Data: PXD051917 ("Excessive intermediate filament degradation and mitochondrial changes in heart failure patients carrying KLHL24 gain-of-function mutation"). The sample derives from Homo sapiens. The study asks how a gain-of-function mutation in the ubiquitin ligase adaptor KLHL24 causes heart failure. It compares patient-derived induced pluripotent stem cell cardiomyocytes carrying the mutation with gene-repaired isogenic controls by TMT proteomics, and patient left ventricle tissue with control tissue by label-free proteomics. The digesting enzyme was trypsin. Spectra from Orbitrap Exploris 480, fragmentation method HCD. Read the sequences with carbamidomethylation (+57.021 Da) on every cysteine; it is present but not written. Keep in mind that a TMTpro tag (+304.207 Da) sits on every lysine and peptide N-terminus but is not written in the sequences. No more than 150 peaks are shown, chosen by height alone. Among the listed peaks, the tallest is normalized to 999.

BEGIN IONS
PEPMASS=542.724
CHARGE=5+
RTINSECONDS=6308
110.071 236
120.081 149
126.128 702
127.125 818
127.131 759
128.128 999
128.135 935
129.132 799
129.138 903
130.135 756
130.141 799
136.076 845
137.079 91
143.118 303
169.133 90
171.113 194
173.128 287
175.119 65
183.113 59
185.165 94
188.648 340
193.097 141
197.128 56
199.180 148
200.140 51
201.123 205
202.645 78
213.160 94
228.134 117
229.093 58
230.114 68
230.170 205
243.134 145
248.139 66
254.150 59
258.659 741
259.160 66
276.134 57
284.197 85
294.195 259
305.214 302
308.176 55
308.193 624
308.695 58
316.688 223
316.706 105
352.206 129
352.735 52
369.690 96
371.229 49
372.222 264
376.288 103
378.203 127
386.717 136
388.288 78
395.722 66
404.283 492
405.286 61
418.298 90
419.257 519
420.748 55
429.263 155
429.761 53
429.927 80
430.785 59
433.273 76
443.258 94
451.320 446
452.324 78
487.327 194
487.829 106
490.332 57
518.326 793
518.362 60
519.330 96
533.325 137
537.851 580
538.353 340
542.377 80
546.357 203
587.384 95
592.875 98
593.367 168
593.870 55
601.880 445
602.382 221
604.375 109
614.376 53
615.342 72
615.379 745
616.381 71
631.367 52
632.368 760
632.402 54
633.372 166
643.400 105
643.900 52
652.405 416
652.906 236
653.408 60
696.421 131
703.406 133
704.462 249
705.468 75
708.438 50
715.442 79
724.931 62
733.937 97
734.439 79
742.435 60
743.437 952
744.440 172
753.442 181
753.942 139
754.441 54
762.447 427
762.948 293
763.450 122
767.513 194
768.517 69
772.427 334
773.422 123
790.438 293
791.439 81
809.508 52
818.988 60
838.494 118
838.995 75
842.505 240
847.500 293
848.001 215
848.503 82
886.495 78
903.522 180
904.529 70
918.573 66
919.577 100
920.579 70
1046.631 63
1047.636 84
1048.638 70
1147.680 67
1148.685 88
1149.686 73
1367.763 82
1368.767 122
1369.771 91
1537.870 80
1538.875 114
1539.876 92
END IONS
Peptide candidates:
- VNNASLIGLGYTQTLRPGVK | high
Mods: only the fixed ones; Elemental formula: C109[13C]14H207N29[15N]4O34; Monoisotopic mass: 2708.5834 Da; Matched intensity: 65%; Bonds covered: 17 of 19; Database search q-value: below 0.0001; Protein match: Non-selective voltage-gated ion channel VDAC3 (VDAC3, Q9Y277); Protein positions: 237-256
Peak identities: 126.13 is reporter, 127.13 is reporter, 127.13 is reporter, 128.13 is reporter, 128.14 is reporter, 129.13 is reporter, 129.14 is reporter, 130.14 is reporter, 130.14 is reporter, 136.08 is imm(Y), 137.08 is imm(Y) isotope, 143.12 is internal-IG-CO, 171.11 is internal-IG, 173.13 is internal-SL-CO, 183.11 is internal-SL-H2O, 201.12 is internal-SL, 228.13 is internal-GLG, 229.09 is internal-NN, 230.11 is internal-TQ, 254.15 is internal-PGV, 284.20 is internal-LIG, 305.21 is cleaved tag, 352.74 is y4(2+), 371.23 is internal-SLIG, 376.29 is a1, 404.28 is b1, 405.29 is b1 isotope, 430.79 is y5(2+), 451.32 is y1, 452.32 is y1 isotope, 487.33 is y6(2+), 487.83 is y6(2+) isotope, 490.33 is a2, 518.33 is b2, 519.33 is b2 isotope, 537.85 is y7(2+), 538.35 is y7(2+) isotope, 592.88 is y8-H2O(2+), 593.37 is y8-NH3(2+), 593.87 is y8-NH3(2+) isotope, 601.88 is y8(2+), 602.38 is y8(2+) isotope, 604.38 is a3, 615.34 is b3-NH3, 632.37 is b3, 633.37 is b3 isotope, 643.40 is y9-H2O(2+), 643.90 is y9-H2O(2+) isotope, 652.41 is y9(2+), 652.91 is y9(2+) isotope, 653.41 is y9(2+) 2nd isotope, 703.41 is b4, 704.46 is y4, 705.47 is y4 isotope, 724.93 is y10-H2O(2+), 733.94 is y10(2+), 734.44 is y10(2+) isotope, 753.44 is y11-H2O(2+), 753.94 is y11-H2O(2+) isotope, 754.44 is y11-H2O(2+) 2nd isotope, 762.45 is y11(2+), 762.95 is y11(2+) isotope, 763.45 is y11(2+) 2nd isotope, 772.43 is b5-H2O, 790.44 is b5, 791.44 is b5 isotope, 818.99 is y12(2+), 838.49 is y13-H2O(2+), 839.00 is y13-H2O(2+) isotope, 847.50 is y13(2+), 848.00 is y13(2+) isotope, 848.50 is y13(2+) 2nd isotope, 886.50 is b6-NH3, 903.52 is b6, 904.53 is b6 isotope